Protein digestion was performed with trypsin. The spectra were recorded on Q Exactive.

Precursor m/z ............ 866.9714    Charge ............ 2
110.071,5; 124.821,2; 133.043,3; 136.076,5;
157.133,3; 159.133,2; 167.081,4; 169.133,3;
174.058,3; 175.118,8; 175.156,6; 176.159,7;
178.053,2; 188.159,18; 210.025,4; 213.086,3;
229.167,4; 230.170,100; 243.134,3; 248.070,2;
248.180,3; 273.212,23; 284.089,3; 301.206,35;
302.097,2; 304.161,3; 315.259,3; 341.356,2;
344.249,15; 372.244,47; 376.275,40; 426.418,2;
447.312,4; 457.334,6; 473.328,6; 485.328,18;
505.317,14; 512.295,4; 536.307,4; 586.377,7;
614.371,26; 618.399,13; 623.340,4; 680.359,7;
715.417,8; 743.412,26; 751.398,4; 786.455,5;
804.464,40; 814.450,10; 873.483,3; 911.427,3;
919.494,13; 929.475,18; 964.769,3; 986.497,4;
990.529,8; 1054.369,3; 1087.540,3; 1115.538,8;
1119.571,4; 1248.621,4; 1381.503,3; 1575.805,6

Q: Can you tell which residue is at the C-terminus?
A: Lysine, symbol K.

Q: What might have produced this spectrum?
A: [TMT6plex]-AALEEAN[Deamidated]GEIEK[TMT6plex]
Reliability: 99%

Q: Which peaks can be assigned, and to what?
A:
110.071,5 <?>; 124.821,2 <?>; 133.043,3 <?>; 136.076,5 <?>;
157.133,3 <?>; 159.133,2 <?>; 167.081,4 <?>; 169.133,3 <?>;
174.058,3 <?>; 175.118,8 <?>; 175.156,6 <?>; 176.159,7 <?>;
178.053,2 <?>; 188.159,18 <?>; 210.025,4 <?>; 213.086,3 <?>;
229.167,4 <?>; 230.170,100 <cleaved tag>; 243.134,3 <internal-LE>; 248.070,2 <?>;
248.180,3 <?>; 273.212,23 <a1>; 284.089,3 <internal-N[Deamidated]GE-18>; 301.206,35 <b1>;
302.097,2 <internal-N[Deamidated]GE>; 304.161,3 <?>; 315.259,3 <?>; 341.356,2 <?>;
344.249,15 <a2>; 372.244,47 <b2>; 376.275,40 <y1>; 426.418,2 <?>;
447.312,4 <?>; 457.334,6 <a3>; 473.328,6 <?>; 485.328,18 <b3>;
505.317,14 <y2>; 512.295,4 <?>; 536.307,4 <?>; 586.377,7 <a4>;
614.371,26 <b4>; 618.399,13 <y3>; 623.340,4 <?>; 680.359,7 <?>;
715.417,8 <a5>; 743.412,26 <b5>; 751.398,4 <?>; 786.455,5 <y5-18>;
804.464,40 <y5>; 814.450,10 <b6>; 873.483,3 <?>; 911.427,3 <?>;
919.494,13 <y6>; 929.475,18 <b7>; 964.769,3 <?>; 986.497,4 <b8>;
990.529,8 <y7>; 1054.369,3 <?>; 1087.540,3 <a9>; 1115.538,8 <b9>;
1119.571,4 <y8>; 1248.621,4 <y9>; 1381.503,3 <?>; 1575.805,6 <?>

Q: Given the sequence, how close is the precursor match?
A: The calculated value is m/z 866.9721, and the resulting error is -0.8 ppm.

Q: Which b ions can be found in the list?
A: b1, b2, b3, b4, b5, b6, b7, b8 and b9.

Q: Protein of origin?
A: Mixed lineage kinase domain-like protein (MLKL, Q8NB16), residues 67 to 78.

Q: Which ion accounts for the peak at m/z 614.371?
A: mz=614.371; ion=b4; description=the first 4 residues (AALE), charge 1+